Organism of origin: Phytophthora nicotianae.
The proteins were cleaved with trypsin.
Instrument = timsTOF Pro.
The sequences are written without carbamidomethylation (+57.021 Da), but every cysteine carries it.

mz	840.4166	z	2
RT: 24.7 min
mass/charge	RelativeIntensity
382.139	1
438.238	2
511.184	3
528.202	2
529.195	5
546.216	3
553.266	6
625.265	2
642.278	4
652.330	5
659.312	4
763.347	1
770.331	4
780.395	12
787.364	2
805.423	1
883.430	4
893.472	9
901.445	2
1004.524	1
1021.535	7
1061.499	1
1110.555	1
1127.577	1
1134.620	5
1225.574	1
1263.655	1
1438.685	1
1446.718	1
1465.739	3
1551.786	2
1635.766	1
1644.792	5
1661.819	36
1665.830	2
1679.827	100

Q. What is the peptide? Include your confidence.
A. QSNSELQLQVDAYGK
Confidence in the match: secure, 99%
Also possible: -

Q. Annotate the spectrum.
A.
mz,ion
438.24,y4
528.20,b5-H2O
529.20,b5-NH3
546.22,b5
553.27,y5
642.28,b6-NH3
652.33,y6
659.31,b6
770.33,b7-NH3
780.40,y7
787.36,b7
883.43,b8-NH3
893.47,y8
1004.52,y9-NH3
1021.54,y9
1110.56,b10-NH3
1127.58,b10
1134.62,y10
1225.57,b11-NH3
1263.66,y11
1446.72,y13-H2O
1551.79,y14
1679.83,p

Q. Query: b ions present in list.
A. b5, b6, b7 and b10.

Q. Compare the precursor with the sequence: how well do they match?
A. The deviation from the calculated m/z of 840.4154 is +1.4 ppm.

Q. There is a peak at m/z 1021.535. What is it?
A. Identity of m/z 1021.535: y9 - the last 9 residues (QLQVDAYGK), charge 1+.

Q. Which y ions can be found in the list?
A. y4, y5, y6, y7, y8, y9, y10, y11 and y14.